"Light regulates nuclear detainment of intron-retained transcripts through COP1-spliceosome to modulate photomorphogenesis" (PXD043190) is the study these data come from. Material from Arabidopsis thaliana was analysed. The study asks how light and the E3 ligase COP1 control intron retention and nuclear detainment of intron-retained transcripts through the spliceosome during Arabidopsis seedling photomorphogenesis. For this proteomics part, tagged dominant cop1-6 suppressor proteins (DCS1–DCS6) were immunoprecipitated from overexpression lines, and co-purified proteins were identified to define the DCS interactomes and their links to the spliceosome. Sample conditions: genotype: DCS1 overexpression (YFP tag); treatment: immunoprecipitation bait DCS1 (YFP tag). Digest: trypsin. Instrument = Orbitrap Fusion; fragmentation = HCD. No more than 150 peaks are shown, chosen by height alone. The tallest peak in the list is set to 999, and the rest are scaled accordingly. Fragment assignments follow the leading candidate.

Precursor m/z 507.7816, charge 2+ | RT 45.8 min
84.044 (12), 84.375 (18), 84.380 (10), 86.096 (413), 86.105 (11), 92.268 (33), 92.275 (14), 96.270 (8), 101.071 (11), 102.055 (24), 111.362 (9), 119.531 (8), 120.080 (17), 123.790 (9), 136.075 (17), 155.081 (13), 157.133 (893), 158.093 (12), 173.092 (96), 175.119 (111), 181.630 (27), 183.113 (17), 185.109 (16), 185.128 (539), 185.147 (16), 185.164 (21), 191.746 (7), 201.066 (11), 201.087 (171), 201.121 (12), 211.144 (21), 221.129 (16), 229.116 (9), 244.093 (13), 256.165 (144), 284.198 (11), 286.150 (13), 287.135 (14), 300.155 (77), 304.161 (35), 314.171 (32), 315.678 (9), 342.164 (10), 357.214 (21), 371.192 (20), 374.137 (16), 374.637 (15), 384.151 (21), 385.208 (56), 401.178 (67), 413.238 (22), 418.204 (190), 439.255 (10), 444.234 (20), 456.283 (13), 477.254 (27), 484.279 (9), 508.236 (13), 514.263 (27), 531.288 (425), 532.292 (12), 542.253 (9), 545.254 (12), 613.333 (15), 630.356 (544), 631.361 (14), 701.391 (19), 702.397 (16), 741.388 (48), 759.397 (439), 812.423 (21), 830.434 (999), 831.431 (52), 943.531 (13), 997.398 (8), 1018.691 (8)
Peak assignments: 175.119 = y1; 304.161 = y2; 418.204 = y3; 531.288 = y4; 630.356 = y5; 315.678 = y5++; 759.397 = y6; 830.434 = y7; 185.128 = b2; 256.165 = b3; 385.208 = b4; 484.279 = b5; 158.093 = y1-NH3; 286.150 = y2-H2O; 287.135 = y2-NH3; 401.178 = y3-NH3; 514.263 = y4-NH3; 613.333 = y5-NH3; 741.388 = y6-H2O; 812.423 = y7-H2O; 157.133 = a2; 357.214 = a4; 456.283 = a5; 173.092 = AE-CO internal; 201.087 = AE internal; 201.121 = EV-CO internal; 229.116 = EV internal; 244.093 = NE internal; 300.155 = AEV internal; 314.171 = LAE internal; 413.238 = LAEV internal; 84.044 = imm(E-H2O); 86.096 = imm(L/I); 102.055 = imm(E); 532.292 = y4 13C; 631.361 = y5 13C; 831.431 = y7 13C
Peptide matches:
1. ALAEVINER (0.99)
Mods: none
Calculated monoisotopic mass: 1013.5506 Da
Precursor error: -1.9 ppm
Intensity explained: 91%
Bonds covered: 7 of 8
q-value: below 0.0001
Measured neutral mass: 1013.549 Da
Order not fixed by the main ion series: A1-L2